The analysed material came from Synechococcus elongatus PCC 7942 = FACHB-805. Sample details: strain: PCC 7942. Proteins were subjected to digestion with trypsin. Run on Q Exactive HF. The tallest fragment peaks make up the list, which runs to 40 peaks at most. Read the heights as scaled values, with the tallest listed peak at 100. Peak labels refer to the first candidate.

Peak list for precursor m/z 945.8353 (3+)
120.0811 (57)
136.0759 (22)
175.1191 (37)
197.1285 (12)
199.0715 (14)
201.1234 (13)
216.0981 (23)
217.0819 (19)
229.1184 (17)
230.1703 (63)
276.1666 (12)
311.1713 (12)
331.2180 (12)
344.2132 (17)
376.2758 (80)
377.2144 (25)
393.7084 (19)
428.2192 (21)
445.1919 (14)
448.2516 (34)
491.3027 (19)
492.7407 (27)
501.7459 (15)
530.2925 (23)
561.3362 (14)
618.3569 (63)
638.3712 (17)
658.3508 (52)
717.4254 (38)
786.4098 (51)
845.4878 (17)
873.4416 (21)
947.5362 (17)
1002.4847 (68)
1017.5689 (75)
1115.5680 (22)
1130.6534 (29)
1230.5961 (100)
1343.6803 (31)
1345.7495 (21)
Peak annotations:
- y1 +R, 175.1191
- y2 +T, 276.1666
- y3 +T, 377.2144
- y4 +A, 448.2516
- y5 +L, 561.3362
- y6 +G, 618.3569
- y7 +V, 717.4254
- y8 +Q, 845.4878
- y10 +AT, 1017.5689
- y11 +L, 1130.6534
- y13 +SQ, 1345.7495
- b1 +(tmt)-N, 344.2132
- b2 +W, 530.2925
- b3 +Q, 658.3508
- b4 +Q, 786.4098
- b5 +S, 873.4416
- b6 +E, 1002.4847
- b7 +I, 1115.5680
- b8 +D, 1230.5961
- b9 +L, 1343.6803
- int(SE-H2O), 199.0715
- int(ID-CO), 201.1234
- int(QS), 216.0981
- int(SE), 217.0819
- int(ID), 229.1184
- int(SEID), 445.1919
- imm. F, 120.0811
- whole tag, 230.1703
Candidate: (tmt)-NWQQSEIDLFSQLATQVGLATTR
ID confidence: high, 99%
Modifications: a TMT 6/10/11-plex tag on the N-terminus
Molecular formula: C122[13C]4H200N33[15N]O40
Monoisotopic mass: 2834.4766 Da
Error: +2.6 ppm
Matched intensity: 78%
Precursor neutral mass: 2834.484 Da
Stretches of unproven order: S11-Q12, A14-T15